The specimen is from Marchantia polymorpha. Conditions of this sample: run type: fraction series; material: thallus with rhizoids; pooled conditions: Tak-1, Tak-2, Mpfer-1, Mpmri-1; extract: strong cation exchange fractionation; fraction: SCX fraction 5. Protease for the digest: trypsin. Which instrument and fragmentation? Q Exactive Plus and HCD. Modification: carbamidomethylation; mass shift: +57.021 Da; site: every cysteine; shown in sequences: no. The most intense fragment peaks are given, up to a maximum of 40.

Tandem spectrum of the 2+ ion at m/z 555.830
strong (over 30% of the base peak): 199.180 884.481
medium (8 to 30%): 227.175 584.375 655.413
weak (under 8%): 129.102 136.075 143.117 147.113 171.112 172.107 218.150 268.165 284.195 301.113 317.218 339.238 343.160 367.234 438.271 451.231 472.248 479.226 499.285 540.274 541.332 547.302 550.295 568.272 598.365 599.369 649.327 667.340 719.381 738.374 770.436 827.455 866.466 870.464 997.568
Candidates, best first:
* IIGGDAPGIVAK | 99%
Modifications: none
Monoisotopic mass: 1109.6445 Da
Bonds covered: 9 of 11
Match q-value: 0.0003
Neutral mass: 1109.645 Da
Order not fixed by the main ion series: P7-I9
Fragment matches:
129.102: y1-H2O
143.117: internal-IG-CO
147.113: y1
171.112: internal-IG
199.180: a2
218.150: y2
227.175: b2
268.165: internal-PGI
284.195: b3
301.113: internal-GGDA
317.218: y3
343.160: internal-IGGD
367.234: internal-PGIV
438.271: internal-PGIVA
499.285: y11²⁺
584.375: y6
655.413: y7
770.436: y8
827.455: y9
866.466: y10-H2O
884.481: y10
997.568: y11